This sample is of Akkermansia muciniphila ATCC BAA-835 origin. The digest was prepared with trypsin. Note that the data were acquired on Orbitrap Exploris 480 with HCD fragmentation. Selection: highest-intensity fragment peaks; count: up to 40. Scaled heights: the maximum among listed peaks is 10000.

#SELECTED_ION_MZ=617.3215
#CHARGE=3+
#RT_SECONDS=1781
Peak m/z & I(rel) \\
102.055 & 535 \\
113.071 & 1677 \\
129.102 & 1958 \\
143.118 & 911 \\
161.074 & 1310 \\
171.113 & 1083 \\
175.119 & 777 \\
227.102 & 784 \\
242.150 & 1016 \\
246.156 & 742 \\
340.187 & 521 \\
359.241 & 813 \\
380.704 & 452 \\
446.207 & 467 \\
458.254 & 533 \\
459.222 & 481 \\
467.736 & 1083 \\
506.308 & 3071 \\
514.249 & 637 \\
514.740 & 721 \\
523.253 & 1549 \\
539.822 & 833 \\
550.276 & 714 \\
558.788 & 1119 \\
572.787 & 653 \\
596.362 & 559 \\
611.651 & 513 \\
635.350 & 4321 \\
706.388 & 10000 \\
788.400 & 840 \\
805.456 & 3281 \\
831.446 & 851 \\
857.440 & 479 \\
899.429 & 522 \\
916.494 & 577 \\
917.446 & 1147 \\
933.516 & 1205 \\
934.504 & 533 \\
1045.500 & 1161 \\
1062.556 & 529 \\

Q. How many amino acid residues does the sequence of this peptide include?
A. A total of 16 residues.

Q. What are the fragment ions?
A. {"175.119": "y1", "246.156": "y2", "359.241": "y3", "506.308": "y4", "635.350": "y5", "706.388": "y6", "805.456": "y7", "933.516": "y8", "1062.556": "y9", "831.446": "y14++", "446.207": "b4", "788.400": "b7", "917.446": "b8", "459.222": "b8++", "1045.500": "b9", "523.253": "b9++", "572.787": "b10++", "916.494": "y8-NH3", "458.254": "y8-H2O++", "899.429": "b8-H2O", "514.249": "b9-H2O++", "514.740": "b9-NH3++", "161.074": "a2", "611.651": "precursor-NH3+++", "143.118": "internal-VA-CO", "171.113": "internal-VA", "102.055": "imm. E"}

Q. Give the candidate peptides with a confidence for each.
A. GMKEKDVEQVAEFIAR (high)

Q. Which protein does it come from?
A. Serine hydroxymethyltransferase (glyA, B2UM06), residues 516 to 531.

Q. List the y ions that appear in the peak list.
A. y1, y2, y3, y4, y5, y6, y7, y8, y9 and y14.